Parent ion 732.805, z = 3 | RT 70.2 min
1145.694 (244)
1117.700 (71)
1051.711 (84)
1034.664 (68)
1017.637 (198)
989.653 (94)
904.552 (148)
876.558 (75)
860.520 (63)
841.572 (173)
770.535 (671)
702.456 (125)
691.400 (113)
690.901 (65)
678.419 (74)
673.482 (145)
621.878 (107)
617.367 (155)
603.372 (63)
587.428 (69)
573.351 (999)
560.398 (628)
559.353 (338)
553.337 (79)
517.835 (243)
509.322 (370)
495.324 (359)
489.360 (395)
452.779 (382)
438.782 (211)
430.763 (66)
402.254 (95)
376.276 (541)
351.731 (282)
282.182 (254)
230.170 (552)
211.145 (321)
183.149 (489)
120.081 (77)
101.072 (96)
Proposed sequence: (+229.16)-K(+229.16)DTTLQPLAPIALK(+229.16) (0.99)
Modified residues: a TMT 6/10/11-plex tag on the N-terminus, a TMT 6/10/11-plex tag on K1 and a TMT 6/10/11-plex tag on K14; Formula: C93[13C]12H181N20[15N]3O26; Theoretical neutral mass: 2195.3862 Da; Matched intensity: 79%; Cleavages seen: 13 of 13; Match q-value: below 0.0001; Protein's organism: Mus musculus; Measured neutral mass: 2195.393 Da; Residues the ladder does not order: none
Ion assignments: imm. Q (101.072) | int(PL-CO) (183.149) | int(PL) (211.145) | tag ion (230.170) | int(PLA) (282.182) | b2++ (351.731) | y1+ (376.276) | b3++ (402.254) | b4++ (452.779) | y2+ (489.360) | b5++ (509.322) | y3+ (560.398) | b6++ (573.351) | b1+ (587.428) | b7++ (621.878) | y4+ (673.482) | b8++ (678.419) | b2+ (702.456) | y5+ (770.535) | y6+ (841.572) | a4+ (876.558) | b4+ (904.552) | b5+ (1017.637) | y8+ (1051.711) | a6+ (1117.700) | b6+ (1145.694)

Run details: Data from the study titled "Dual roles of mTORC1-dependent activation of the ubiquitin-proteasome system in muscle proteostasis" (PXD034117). Source species: Mus musculus. Experimental condition: material: skeletal muscle. The peptides come from proteins digested with trypsin. Measurements were performed with Q Exactive HF as the instrument.